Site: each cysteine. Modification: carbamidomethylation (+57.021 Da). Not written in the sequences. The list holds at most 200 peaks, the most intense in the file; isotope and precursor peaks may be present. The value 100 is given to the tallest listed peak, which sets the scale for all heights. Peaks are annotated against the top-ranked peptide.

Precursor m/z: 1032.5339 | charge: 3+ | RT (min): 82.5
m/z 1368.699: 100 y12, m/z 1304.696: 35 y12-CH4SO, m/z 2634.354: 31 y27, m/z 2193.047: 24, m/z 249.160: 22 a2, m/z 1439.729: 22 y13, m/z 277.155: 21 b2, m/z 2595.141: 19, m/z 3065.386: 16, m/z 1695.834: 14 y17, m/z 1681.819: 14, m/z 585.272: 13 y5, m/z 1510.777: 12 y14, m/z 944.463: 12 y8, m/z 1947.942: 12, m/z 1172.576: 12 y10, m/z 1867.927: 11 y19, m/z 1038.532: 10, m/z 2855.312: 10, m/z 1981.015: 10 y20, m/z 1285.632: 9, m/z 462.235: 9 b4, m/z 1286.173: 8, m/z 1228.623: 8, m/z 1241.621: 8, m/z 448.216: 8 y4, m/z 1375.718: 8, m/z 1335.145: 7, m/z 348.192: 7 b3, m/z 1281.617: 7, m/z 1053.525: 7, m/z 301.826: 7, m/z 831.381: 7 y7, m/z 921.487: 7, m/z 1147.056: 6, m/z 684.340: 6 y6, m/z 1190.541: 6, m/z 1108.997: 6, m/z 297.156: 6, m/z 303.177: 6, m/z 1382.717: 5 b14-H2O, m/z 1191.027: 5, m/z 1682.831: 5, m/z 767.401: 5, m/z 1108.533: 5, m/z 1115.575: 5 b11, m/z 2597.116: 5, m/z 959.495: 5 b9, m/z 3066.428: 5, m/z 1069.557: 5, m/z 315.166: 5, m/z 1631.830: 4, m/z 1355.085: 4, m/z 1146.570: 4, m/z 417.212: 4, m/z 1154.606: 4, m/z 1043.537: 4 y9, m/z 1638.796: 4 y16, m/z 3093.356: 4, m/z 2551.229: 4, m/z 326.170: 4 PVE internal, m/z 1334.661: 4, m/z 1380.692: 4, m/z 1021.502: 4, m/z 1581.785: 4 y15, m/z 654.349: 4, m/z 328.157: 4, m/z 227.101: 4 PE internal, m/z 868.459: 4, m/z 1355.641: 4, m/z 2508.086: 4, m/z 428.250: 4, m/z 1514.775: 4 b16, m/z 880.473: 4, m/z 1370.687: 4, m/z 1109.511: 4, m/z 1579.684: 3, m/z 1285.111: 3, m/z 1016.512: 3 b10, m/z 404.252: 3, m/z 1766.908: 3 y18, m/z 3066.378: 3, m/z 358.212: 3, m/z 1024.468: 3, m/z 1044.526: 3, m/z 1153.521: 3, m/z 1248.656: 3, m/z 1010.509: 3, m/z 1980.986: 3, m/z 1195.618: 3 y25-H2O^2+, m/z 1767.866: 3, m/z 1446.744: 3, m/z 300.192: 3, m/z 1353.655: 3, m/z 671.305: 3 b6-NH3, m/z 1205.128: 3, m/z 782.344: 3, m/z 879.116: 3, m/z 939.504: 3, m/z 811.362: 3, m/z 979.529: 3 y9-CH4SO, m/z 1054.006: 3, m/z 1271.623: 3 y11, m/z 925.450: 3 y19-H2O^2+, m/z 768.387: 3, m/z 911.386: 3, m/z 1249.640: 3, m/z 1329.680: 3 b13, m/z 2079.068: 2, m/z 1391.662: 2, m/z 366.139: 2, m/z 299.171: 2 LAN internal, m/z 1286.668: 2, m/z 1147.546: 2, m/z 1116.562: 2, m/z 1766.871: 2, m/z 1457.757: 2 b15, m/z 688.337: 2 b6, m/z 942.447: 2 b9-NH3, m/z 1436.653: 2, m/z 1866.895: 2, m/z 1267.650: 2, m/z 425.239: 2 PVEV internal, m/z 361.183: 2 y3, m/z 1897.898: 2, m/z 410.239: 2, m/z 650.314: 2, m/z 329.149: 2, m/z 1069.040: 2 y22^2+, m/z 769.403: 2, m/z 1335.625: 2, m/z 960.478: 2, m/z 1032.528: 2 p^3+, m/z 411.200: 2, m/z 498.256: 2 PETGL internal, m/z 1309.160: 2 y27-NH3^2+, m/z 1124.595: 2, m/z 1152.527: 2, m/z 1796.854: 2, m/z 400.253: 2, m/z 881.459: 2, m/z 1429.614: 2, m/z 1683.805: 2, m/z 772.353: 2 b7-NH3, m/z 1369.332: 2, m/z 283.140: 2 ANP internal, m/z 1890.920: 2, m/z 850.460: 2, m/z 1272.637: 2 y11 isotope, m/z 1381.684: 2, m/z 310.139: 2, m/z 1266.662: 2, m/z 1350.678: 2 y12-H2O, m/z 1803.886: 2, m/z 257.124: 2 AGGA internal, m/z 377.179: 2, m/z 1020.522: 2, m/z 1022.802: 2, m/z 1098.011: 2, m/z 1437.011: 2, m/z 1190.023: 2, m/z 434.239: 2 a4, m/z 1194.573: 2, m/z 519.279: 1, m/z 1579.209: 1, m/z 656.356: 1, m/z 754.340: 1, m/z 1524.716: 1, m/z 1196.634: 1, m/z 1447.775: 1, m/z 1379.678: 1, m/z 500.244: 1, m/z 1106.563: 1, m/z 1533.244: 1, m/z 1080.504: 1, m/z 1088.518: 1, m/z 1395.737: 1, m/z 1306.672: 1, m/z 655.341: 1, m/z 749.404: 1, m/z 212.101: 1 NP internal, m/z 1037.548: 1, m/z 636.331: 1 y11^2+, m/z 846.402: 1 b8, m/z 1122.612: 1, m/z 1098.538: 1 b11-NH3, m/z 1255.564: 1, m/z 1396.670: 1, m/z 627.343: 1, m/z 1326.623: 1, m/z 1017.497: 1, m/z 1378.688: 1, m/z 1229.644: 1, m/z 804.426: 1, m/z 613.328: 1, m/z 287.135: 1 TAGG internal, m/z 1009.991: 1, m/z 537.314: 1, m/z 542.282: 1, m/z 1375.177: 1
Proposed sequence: YLANPETGLGVLTAGGAAAPVEVLM(+15.99)VHSADR
Estimated confidence: very high
Mods: oxidation on M25
Chemical formula: C135H219N37O44S
Monoisotopic mass: 3094.5757 Da
Matched intensity: 47%
Cleavages seen: 25 of 30
Protein match: Phenol 2-monooxygenase (SMACR_03046, A0A8S8ZU06)
Residues: 512-542
Taxon: Sordaria macrospora
Precursor neutral mass: 3094.580 Da
Order not fixed by the main ion series: Y1-L2, P5-E6, T7-G8, A29-R31
Likely interfering peptide: GASVIVNYVSSAGPANEVVKEIESYNNGAR, charge 3, m/z 1032.18; its peaks: 303.177 [y3] | 315.166 [b4] | 428.250 [b5] | 804.426 [b8] | 1152.527 [y10]

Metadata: Organism of origin: Sordaria macrospora. For digestion, trypsin was used.